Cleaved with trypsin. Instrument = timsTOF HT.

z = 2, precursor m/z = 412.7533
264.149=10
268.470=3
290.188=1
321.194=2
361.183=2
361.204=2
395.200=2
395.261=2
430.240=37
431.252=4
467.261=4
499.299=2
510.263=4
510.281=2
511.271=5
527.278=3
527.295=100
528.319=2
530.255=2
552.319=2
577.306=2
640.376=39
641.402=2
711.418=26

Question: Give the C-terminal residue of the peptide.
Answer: Arginine (R)

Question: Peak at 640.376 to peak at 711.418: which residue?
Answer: Measured gap 71.042 versus residue mass 71.037: a match to alanine (A).

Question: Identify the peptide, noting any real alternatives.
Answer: IALPPSAR - confident, 99%

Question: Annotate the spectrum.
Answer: 430.240 y4; 527.295 y5; 264.149 y5^2+; 640.376 y6; 711.418 y7; 395.261 b4; 510.263 y5-NH3